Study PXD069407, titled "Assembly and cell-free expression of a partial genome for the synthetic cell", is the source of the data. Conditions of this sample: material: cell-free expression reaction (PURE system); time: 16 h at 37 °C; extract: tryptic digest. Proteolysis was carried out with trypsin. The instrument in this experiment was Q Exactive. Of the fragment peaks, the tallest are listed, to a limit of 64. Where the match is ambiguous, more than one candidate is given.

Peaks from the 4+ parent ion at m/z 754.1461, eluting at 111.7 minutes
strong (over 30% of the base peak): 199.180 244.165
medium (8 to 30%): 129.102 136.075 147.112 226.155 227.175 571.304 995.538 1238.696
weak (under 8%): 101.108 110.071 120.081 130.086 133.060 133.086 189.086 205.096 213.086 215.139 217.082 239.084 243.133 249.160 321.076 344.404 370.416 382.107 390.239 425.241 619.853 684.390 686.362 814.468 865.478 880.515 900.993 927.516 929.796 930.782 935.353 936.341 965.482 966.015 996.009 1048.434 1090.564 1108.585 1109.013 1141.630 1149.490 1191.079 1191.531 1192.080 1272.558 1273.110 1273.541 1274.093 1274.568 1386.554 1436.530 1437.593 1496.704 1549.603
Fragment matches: y1 +K (147.112), y2 +P (244.165), y6 (686.362), y7 +K (814.468), y10 +DVI (1141.630), y11 +P (1238.696), y11²⁺ (619.853), y18²⁺ (995.538), y25³⁺ (929.796), b2 +II (227.175), b3 +Y (390.239), y1-H2O (129.102), y1-NH3 (130.086), y2-H2O (226.155), a2 (199.180), internal-DT-CO (189.086), internal-PD (213.086), internal-LT (215.139), internal-DT (217.082), internal-EI (243.133), internal-YCD (382.107), internal-IPDV (425.241), K immonium (101.108), H immonium (110.071), Y immonium (136.075)
Candidate peptides:
1. IIYCDTDSIHLTGTEIPDVIKDIVDPK | 90%
Molecular formula: C134H217N31O45S; Calculated monoisotopic mass: 3012.5366 Da; Mass error: +6.2 ppm; Backbone bonds with an ion: 9 of 26; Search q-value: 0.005; Measured neutral mass: 3012.555 Da